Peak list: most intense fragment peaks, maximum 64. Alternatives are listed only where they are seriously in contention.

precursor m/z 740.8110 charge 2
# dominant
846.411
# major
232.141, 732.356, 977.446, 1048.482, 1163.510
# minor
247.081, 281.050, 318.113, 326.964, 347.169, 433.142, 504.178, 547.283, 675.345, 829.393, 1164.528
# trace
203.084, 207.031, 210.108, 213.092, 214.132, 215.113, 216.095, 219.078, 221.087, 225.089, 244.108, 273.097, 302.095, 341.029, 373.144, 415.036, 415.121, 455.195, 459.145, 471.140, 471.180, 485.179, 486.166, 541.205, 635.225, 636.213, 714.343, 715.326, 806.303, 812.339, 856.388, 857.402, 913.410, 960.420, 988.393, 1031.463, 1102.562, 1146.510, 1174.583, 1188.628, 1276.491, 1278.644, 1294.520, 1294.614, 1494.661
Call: DAMDAMNGQSLDGR
Estimated confidence: 0.99
Close rivals: none
Elemental formula: C56H93N19O24S2
Share of listed intensity explained: 72%
Bonds covered: 9 of 13
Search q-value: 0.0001
Peak assignments: 203.084 (AM internal) | 214.132 (y_2-H2O) | 215.113 (y_2-NH3) | 232.141 (y_2) | 318.113 (b_3) | 347.169 (y_3) | 415.121 (b_4-H2O) | 433.142 (b_4) | 486.166 (b_5-H2O) | 504.178 (b_5) | 547.283 (y_5) | 635.225 (b_6) | 675.345 (y_6) | 714.343 (y_7-H2O) | 715.326 (y_7-NH3) | 732.356 (y_7) | 829.393 (y_8-NH3) | 846.411 (y_8) | 960.420 (y_9-NH3) | 977.446 (y_9) | 1031.463 (y_10-NH3) | 1048.482 (y_10) | 1163.510 (y_11)

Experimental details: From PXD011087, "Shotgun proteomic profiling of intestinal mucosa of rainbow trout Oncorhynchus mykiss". The sample was prepared from Oncorhynchus mykiss. Experimental condition: material: posterior intestinal mucosa; treatment: Yersinia ruckeri biotype 1 (CSF007-82) bath exposure; time: 3 days post exposure; extract: FASP tryptic digest. Proteolysis was carried out with trypsin. Recorded on TripleTOF 5600.